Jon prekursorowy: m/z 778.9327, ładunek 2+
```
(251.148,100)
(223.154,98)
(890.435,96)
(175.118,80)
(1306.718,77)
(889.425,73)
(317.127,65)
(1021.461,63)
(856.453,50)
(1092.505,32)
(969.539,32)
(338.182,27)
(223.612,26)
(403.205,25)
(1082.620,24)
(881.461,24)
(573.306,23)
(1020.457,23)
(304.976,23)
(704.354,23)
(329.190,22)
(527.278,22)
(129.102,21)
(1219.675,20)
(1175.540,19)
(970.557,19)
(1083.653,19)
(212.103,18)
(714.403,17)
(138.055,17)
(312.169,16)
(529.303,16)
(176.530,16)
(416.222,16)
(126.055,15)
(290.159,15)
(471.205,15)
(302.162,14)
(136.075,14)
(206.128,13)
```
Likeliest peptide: HLSHLLAQQLSPGR (high, 99%)
Modified residues: none; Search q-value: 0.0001; Protein match: ATP-dependent DNA helicase Q5 (Recql5, Q8VID5); Position in protein: 935-948; Protein's organism: Mus musculus; Precursor neutral mass: 1555.851 Da
What each peak is:
```
(251.148,100) b2+
(223.154,98) a2+
(890.435,96) ?
(175.118,80) y1+
(1306.718,77) y12+
(889.425,73) ?
(317.127,65) ?
(1021.461,63) ?
(856.453,50) y8+
(1092.505,32) ?
(969.539,32) y9+
(338.182,27) b3+
(223.612,26) ?
(403.205,25) ?
(1082.620,24) y10+
(881.461,24) ?
(573.306,23) ?
(1020.457,23) ?
(304.976,23) ?
(704.354,23) ?
(329.190,22) y3+
(527.278,22) ?
(129.102,21) ?
(1219.675,20) y11+
(1175.540,19) ?
(970.557,19) ?
(1083.653,19) ?
(212.103,18) ?
(714.403,17) ?
(138.055,17) ?
(312.169,16) y3-NH3+
(529.303,16) y5+
(176.530,16) ?
(416.222,16) y4+
(126.055,15) ?
(290.159,15) ?
(471.205,15) ?
(302.162,14) ?
(136.075,14) ?
(206.128,13) ?
```

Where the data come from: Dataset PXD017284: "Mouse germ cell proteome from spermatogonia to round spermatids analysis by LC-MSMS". The specimen is from Mus musculus. Sample conditions: material: male germ cells; fraction: fraction 5. Enzyme: trypsin. Which instrument and fragmentation? Q Exactive HF and HCD.